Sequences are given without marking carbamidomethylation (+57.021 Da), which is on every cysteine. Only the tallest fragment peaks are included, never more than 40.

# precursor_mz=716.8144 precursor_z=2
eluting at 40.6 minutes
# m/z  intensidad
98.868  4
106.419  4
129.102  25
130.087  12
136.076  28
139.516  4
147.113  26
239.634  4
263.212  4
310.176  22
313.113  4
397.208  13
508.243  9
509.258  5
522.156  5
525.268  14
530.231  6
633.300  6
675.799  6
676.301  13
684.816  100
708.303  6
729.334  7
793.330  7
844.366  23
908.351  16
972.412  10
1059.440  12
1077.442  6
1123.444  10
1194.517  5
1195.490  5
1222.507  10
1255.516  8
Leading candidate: RM(+15.99)ESLCDQSYK
Confidence: firm
Modifications: oxidation on M2
Molecular formula: C57H93N17O22S2
Calculated monoisotopic mass: 1431.6123 Da
Matched intensity: 79%
Bond coverage: 6 of 10
Observed mass: 1431.614 Da
Residues whose order the peaks leave open: R1-L5
Peak annotations: parent-CH4SO^2+ at 684.816 | Imm-Y at 136.076 | y1 at 147.113 | y1-H2O at 129.102 | b7-CH4SO at 844.366 | y2 at 310.176 | b7 at 908.351 | y4 at 525.268 | y3 at 397.208 | y1-NH3 at 130.087 | b8-CH4SO at 972.412 | b9 at 1123.444 | b10-CH4SO at 1222.507 | y4-NH3 at 508.243 | b6-CH4SO at 729.334 | b6 at 793.330 | b5 at 633.300 | parent-NH3^2+ at 708.303

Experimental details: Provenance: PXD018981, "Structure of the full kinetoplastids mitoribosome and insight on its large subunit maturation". The study's record names Leishmania tarentolae and Trypanosoma cruzi cruzi. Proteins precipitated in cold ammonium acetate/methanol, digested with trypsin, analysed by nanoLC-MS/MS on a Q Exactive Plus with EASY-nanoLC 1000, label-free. Cleaved with trypsin.